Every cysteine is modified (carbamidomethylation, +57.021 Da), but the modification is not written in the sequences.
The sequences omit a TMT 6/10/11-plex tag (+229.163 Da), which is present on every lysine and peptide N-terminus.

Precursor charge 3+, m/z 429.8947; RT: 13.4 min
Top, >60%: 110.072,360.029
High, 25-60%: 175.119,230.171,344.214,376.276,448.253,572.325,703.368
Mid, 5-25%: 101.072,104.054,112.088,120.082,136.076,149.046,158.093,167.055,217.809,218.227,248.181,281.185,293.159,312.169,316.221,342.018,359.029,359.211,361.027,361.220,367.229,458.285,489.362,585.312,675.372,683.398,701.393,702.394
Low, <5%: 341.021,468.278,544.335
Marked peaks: 175.119: y1 +R | 361.220: y3 +SV | 448.253: y4 +S | 585.312: y5 +H | 293.159: y5^2 | 359.211: b1 +E | 458.285: b2 +V | 572.325: b3 +N | 703.368: b4 +M | 158.093: y1-17 | 544.335: a3 | 675.372: a4 | 104.054: M immonium | 110.072: H immonium | 112.088: R-17 immonium | 230.171: whole tag
Peptide candidates:
1. EVNMHSSVR: 0.99
Modified residues: only the fixed ones
Intensity explained: 60%
Cleavages seen: 7 of 8
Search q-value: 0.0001
Source protein: Transmembrane protein 168 (Tmem168, Q5PQM0)
Position in protein: 26-34
Order not shown by the fragments: S7-V8

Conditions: The specimen is from Rattus norvegicus. Conditions of this sample: material: adenohypophysis; multiplexed conditions: negative control and GnRH (gonadorelin) treated. Protease: trypsin. Instrument: Q Exactive HF, HCD.